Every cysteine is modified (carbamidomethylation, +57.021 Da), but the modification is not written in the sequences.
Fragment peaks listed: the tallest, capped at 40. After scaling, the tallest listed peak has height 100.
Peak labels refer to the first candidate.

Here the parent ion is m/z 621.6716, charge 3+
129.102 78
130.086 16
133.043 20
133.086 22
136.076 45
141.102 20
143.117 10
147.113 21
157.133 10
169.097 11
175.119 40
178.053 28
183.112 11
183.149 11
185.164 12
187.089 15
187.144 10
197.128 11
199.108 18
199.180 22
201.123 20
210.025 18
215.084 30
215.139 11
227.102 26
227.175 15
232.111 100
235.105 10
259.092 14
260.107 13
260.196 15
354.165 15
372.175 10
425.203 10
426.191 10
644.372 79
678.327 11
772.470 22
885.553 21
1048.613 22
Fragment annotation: 175.119 -> y1, 644.372 -> y6, 772.470 -> y7, 885.553 -> y8, 1048.613 -> y9, 260.107 -> b2, 133.043 -> a1, 232.111 -> a2, 183.112 -> LS-H2O internal, 201.123 -> LS internal, 259.092 -> EE internal, 354.165 -> EEL-H2O internal, 372.175 -> EEL internal, 136.076 -> immonium Y
Proposed peptide: CVEELALYLKPLSTAR
Estimated confidence: fairly high
Could also be: none in contention
Chemical formula: C83H139N21O25S; Monoisotopic mass: 1861.9972 Da; Intensity explained: 48%; Measured neutral mass: 1861.993 Da; Order not fixed by the main ion series: C1-V2, E3-L7, P11-A15

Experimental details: Sample: Xenopus laevis. Sample details: material: oocyte lysate, cross-linked, size-exclusion void-volume fractions; time: stage II oocyte. Protein cleavage by trypsin. Data were collected on Q Exactive.